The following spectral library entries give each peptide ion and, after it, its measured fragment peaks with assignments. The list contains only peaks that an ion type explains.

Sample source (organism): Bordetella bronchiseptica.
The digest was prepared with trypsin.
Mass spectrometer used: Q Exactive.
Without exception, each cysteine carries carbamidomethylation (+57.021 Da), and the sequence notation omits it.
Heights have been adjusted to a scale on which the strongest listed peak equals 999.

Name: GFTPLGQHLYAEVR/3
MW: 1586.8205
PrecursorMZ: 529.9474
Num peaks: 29
101.071 63 Q immonium
102.055 41 E immonium
110.071 536 H immonium
120.081 999 F immonium
136.076 872 Y immonium
158.092 70 y(1)-NH3
171.112 90 int. LG
175.119 367 y(1)
177.102 852 a(2)
183.149 262 int. PL-CO
205.097 298 b(2)
211.143 78 int. PL
223.155 67 int. HL-CO
251.149 58 int. HL
257.160 46 y(2)-NH3
268.165 71 int. PLG
274.187 419 y(2)
306.144 70 b(3)
323.145 68 int. GQH
396.222 50 int. PLGQ
403.229 43 y(3)
474.267 145 y(4)
533.281 72 int. PLGQH
637.329 436 y(5)
641.848 62 y(11) 2+
646.367 59 int. PLGQHL
750.411 274 y(6)
887.471 153 y(7)
1072.554 110 y(9)
Estimated confidence: confident

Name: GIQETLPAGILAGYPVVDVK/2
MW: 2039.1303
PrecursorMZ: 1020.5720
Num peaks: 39
101.071 390 Q immonium
129.102 80 y(1)-H2O
143.118 306 a(2)
147.113 121 y(1)
169.097 89 int. PA
169.134 142 int. PV-CO
171.113 276 b(2)
197.129 183 int. PV
226.119 196 int. PAG
230.113 89 int. QE-CO
240.098 107 int. QE-H2O
242.150 158 int. IQ
246.181 217 y(2)
258.108 587 int. QE
296.197 100 int. PVV
299.172 348 b(3)
339.203 279 int. LPAG
341.146 384 int. QET-H2O
359.156 190 int. QET
361.208 192 y(3)
411.225 396 int. PVVD
428.213 139 b(4)
452.288 165 int. PAGIL
460.277 175 y(4)
510.293 136 int. PVVDV
511.250 300 b(5)-H2O
512.241 122 b(5)-NH3
523.326 147 int. PAGILA
529.262 225 b(5)
614.352 70 a(6)
624.335 266 b(6)-H2O
642.346 109 b(6)
656.398 999 y(6)
819.462 118 y(7)
876.482 285 y(8)
947.521 205 y(9)
1060.604 195 y(10)
1230.712 123 y(12)
1398.802 802 y(14)
Estimated confidence: confident

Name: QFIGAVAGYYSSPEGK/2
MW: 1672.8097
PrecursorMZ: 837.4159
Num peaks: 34
101.071 190 a(1)
102.055 80 E immonium
120.081 300 F immonium
129.066 76 int. GA
129.102 249 y(1)-H2O
136.076 311 Y immonium
147.113 131 y(1)
171.112 92 int. IG
186.123 81 y(2)-H2O
187.108 999 y(2)-NH3
204.134 285 y(2)
227.102 96 int. PE
228.134 112 int. GAV
248.139 603 a(2)
258.125 198 b(2)-H2O
276.134 399 b(2)
371.210 85 b(3)-H2O
372.192 251 b(3)-NH3
389.219 190 b(3)
412.218 89 y(4)-H2O
429.214 441 b(4)-NH3
430.228 658 y(4)
499.262 97 b(5)-H2O
500.251 204 b(5)-NH3
517.264 228 y(5)
604.293 222 y(6)
767.356 179 y(7)
912.417 106 y(8)-H2O
987.438 231 y(9)
1040.476 186 y(10)-H2O
1058.492 485 y(10)
1157.558 145 b(11)
1285.603 186 y(13)
1398.682 94 y(14)
Estimated confidence: confident

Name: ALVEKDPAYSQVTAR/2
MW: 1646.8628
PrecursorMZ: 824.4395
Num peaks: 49
102.056 11 E immonium
136.076 27 Y immonium
157.134 214 a(2)
169.098 27 int. PA
175.119 70 y(1)
185.129 483 b(2)
185.165 16 int. LV-CO
201.124 29 int. VT
213.087 10 int. DP
213.161 19 int. LV
229.118 91 int. VE
240.135 242 int. EK-H2O
244.129 46 int. KD
246.157 23 y(2)
258.145 68 int. EK
284.126 18 int. DPA
284.197 187 b(3)
315.169 10 int. SQV
332.159 11 int. PAY
342.202 15 int. LVE
347.205 43 y(3)
355.161 51 int. EKD-H2O
357.215 24 int. VEK
373.172 101 int. EKD
385.243 24 a(4)
413.240 70 b(4)
446.273 18 y(4)
472.241 90 int. VEKD
496.762 17 y(9) 2+
541.339 13 b(5)
547.252 13 int. PAYSQ
574.333 19 y(5)
618.321 45 y(11) 2+
638.350 52 b(6)-H2O
646.322 14 int. PAYSQV
656.362 177 b(6)
661.363 97 y(6)
682.841 22 y(12) 2+
732.378 26 y(13) 2+
895.463 51 y(8)
974.507 18 y(9)-H2O
975.492 20 y(9)-NH3
992.516 999 y(9)
1090.524 13 y(10)-NH3
1107.544 314 y(10)
1235.641 102 y(11)
1346.669 14 y(12)-H2O
1364.683 98 y(12)
1463.744 25 y(13)
Estimated confidence: confident

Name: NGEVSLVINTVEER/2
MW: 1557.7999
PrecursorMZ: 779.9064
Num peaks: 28
102.055 365 E immonium
144.077 62 a(2)
155.046 89 b(2)-NH3
169.060 65 int. GE-H2O
172.071 678 b(2)
173.128 71 int. SL-CO
175.119 386 y(1)
183.113 88 int. SL-H2O
187.071 119 int. GE
187.108 151 int. VS
201.123 87 int. SL
216.098 105 int. NT
283.103 110 b(3)-H2O
284.087 235 b(3)-NH3
286.139 57 int. GEV
301.114 999 b(3)
304.161 183 y(2)
382.171 62 b(4)-H2O
400.182 73 b(4)
582.284 65 b(6)-H2O
633.316 99 y(5)
747.360 285 y(6)
860.444 625 y(7)
959.514 615 y(8)
1072.591 288 y(9)
1142.603 58 y(10)-NH3
1159.632 730 y(10)
1258.703 317 y(11)
Estimated confidence: confident